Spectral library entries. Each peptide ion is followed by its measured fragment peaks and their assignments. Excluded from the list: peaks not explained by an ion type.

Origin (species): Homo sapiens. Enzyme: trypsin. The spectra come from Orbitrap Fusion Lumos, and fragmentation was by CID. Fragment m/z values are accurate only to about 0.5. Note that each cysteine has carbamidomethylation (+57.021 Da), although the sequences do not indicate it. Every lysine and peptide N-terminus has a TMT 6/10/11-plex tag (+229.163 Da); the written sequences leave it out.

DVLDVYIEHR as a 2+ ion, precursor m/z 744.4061
312.2: 32 <y2>
345.2: 21 <b1>
416.3: 5 <a2>
444.2: 13 <b2>
554.2: 4 <y4>
557.3: 9 <b3>
657.4: 7 <b9++>
672.4: 100 <b4>
673.4: 9 <b4 M+1>
717.4: 14 <y5>
718.5: 4 <y5 M+1>
735.6: 36 <prec-H2O++>
771.5: 28 <b5>
816.5: 94 <y6>
817.5: 9 <y6 M+1>
931.5: 16 <y7>
934.6: 26 <b6>
1044.5: 19 <y8>
1047.6: 28 <b7>
1143.6: 18 <y9>
1176.6: 79 <b8>
1177.6: 4 <b8 M+1>
1313.7: 14 <b9>
Match probability: 0.99

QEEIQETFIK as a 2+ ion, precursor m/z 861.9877
330.2: 12 <a1>
358.1: 19 <b1>
376.3: 92 <y1>
459.3: 21 <a2>
487.3: 53 <b2>
489.5: 45 <y2>
588.3: 16 <a3>
616.4: 100 <b3>
636.4: 40 <y3>
701.4: 22 <a4>
729.4: 95 <b4>
737.6: 98 <y4>
738.5: 14 <y4 M+1>
853.2: 100 <prec-H2O++>
866.5: 10 <y5>
958.6: 17 <a6>
976.5: 15 <y6-H2O>
977.6: 25 <y6-NH3>
986.6: 90 <b6>
987.6: 13 <b6 M+1>
994.6: 87 <y6>
1069.5: 21 <b7-H2O>
1087.6: 49 <b7>
1107.7: 92 <y7>
1216.6: 30 <b8-H2O>
1218.7: 12 <y8-H2O>
1234.6: 55 <b8>
1236.8: 88 <y8>
1347.7: 87 <b9>
1348.7: 11 <b9 M+1>
1365.7: 64 <y9>
Match probability: 0.99